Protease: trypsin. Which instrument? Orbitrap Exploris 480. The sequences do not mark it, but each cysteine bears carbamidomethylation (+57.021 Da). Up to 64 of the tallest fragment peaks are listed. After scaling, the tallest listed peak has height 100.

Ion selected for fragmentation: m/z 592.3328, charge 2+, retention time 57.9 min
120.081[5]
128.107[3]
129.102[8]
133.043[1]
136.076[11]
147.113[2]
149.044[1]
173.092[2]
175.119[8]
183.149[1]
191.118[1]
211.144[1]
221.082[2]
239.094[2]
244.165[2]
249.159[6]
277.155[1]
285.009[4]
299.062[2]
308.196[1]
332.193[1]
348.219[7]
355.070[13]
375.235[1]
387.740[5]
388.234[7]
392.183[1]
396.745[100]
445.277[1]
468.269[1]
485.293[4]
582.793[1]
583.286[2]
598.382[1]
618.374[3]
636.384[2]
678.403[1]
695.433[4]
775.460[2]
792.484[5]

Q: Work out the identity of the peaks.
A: 136.076 = immonium Y | 175.119 = y1 | 183.149 = int(PL-CO) | 211.144 = int(PL) | 249.159 = a2 | 277.155 = b2 | 308.196 = int(PPL) | 348.219 = y6++ | 392.183 = b3 | 396.745 = y7++ | 468.269 = y4-NH3 | 485.293 = y4 | 598.382 = y5 | 618.374 = int(PPLPGR) | 678.403 = y6-NH3 | 695.433 = y6 | 775.460 = y7-NH3 | 792.484 = y7

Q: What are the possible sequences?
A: YIDPPLPGRR
Assignment confidence: 99%

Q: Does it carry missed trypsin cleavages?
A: missed=1; after R9.